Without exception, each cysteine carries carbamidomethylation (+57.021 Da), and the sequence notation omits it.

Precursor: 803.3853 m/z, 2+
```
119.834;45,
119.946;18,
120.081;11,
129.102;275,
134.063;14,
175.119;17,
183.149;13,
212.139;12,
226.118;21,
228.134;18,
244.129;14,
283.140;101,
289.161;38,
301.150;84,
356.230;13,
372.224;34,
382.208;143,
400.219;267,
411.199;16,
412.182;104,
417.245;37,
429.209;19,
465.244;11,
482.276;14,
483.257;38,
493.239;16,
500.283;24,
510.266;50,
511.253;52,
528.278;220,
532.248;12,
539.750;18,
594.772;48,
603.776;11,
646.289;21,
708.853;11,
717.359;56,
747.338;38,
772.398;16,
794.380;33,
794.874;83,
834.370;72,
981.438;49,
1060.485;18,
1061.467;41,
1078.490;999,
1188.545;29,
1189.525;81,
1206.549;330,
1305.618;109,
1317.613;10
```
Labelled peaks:
- 120.081: F immonium
- 175.119: y1
- 226.118: int(QP)
- 228.134: int(VQ)
- 244.129: int(DK)
- 283.140: b3-H2O
- 289.161: y2
- 301.150: b3
- 356.230: int(KVQ)
- 372.224: a4
- 382.208: b4-H2O
- 400.219: b4
- 500.283: a5
- 510.266: b5-H2O
- 511.253: b5-NH3
- 528.278: b5
- 532.248: y4
- 539.750: y9²⁺
- 594.772: y10-H2O²⁺
- 603.776: y10²⁺
- 646.289: y5
- 708.853: y12-NH3²⁺
- 717.359: y12²⁺
- 747.338: y6
- 772.398: b7
- 794.380: p-H2O²⁺
- 794.874: p-NH3²⁺
- 834.370: y7
- 981.438: y8
- 1060.485: y9-H2O
- 1061.467: y9-NH3
- 1078.490: y9
- 1189.525: y10-NH3
- 1206.549: y10
- 1305.618: y11
- 1317.613: b12
Candidate: GDKVQPFSTNNENR
Reliability: very high, 99%
PTMs: none; Chemical formula: C66H104N22O25; Monoisotopic mass: 1604.7543 Da; Error: +1.1 ppm; Bond coverage: 11 of 13; Measured neutral mass: 1604.756 Da

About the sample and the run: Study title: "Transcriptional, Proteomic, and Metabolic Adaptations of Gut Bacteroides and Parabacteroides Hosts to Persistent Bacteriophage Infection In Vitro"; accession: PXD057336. Protease: trypsin. Tandem mass spectra were obtained on Orbitrap Exploris 480 by means of HCD fragmentation.